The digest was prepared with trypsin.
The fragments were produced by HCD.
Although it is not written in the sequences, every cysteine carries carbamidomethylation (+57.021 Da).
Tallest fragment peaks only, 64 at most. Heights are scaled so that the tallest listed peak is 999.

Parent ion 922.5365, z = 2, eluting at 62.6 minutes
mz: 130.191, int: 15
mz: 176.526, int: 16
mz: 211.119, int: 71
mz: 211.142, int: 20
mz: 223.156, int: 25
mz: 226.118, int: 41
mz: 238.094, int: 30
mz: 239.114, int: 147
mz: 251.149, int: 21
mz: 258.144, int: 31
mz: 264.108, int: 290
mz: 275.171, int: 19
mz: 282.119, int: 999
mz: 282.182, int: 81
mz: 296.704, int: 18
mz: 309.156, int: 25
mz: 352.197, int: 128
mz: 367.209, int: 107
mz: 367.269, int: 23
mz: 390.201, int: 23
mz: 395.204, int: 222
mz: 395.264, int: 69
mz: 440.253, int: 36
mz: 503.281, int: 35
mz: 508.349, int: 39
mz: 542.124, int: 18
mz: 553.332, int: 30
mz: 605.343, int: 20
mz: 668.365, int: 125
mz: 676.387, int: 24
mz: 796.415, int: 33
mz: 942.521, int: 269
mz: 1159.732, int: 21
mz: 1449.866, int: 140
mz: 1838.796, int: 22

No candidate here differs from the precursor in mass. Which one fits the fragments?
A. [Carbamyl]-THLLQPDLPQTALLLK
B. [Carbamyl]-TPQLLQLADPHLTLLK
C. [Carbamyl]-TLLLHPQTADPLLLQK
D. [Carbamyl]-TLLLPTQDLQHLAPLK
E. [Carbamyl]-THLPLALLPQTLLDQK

E; [Carbamyl]-THLPLALLPQTLLDQK.

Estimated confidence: 99%
Identified fragments: internal LP at 211.142; internal HL-CO at 223.156; internal PQ at 226.118; internal HL at 251.149; y2-NH3 at 258.144; b2-H2O at 264.108; y2 at 275.171; b2 at 282.119; internal PLA at 282.182; a3 at 367.209; y3 at 390.201; b3 at 395.204; internal LPLA at 395.264; internal LPQT at 440.253; y4 at 503.281; internal PLALL at 508.349; internal PQTLL at 553.332; b5 at 605.343; internal PQTLLD at 668.365; b6 at 676.387; y8 at 942.521; y13 at 1449.866